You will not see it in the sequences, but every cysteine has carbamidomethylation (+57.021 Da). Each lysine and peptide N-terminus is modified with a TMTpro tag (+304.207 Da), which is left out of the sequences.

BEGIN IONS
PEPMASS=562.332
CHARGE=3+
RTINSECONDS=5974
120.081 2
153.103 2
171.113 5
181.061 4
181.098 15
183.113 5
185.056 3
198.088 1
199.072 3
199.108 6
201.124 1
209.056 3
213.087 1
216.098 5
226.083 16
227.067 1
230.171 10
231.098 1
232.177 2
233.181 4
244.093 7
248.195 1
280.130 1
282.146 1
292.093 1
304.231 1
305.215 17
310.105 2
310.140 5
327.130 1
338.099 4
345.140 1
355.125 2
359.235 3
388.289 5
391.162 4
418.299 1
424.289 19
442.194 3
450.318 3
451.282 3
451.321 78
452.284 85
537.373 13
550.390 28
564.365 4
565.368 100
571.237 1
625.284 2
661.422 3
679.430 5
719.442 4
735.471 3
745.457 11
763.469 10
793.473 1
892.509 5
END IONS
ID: FLPTENEVK (almost certain)
Molecular formula: C65[13C]14H127N13[15N]4O22 | Calculated mass: 1683.9693 Da | Bonds covered: 7 of 8 | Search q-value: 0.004 | Observed mass: 1683.974 Da
Fragment matches: 120.081 [imm F]; 171.113 [int PT-CO]; 181.098 [int PT-H2O]; 199.108 [int PT]; 213.087 [int TE-H2O]; 216.098 [int EN-CO]; 226.083 [int EN-H2O]; 231.098 [int TE]; 244.093 [int EN]; 305.215 [tag ion]; 327.130 [int TEN-H2O]; 345.140 [int TEN]; 424.289 [a1]; 442.194 [int PTEN]; 451.321 [y1]; 452.284 [b1]; 537.373 [a2]; 550.390 [y2]; 565.368 [b2]; 571.237 [int PTENE]; 661.422 [y3-H2O]; 679.430 [y3]; 735.471 [a4]; 745.457 [b4-H2O]; 763.469 [b4]; 793.473 [y4]; 892.509 [b5]

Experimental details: Species of origin: Rattus norvegicus. Sample conditions: material: whole brain. The protease here was trypsin. Spectra from Orbitrap Fusion, fragmentation method HCD.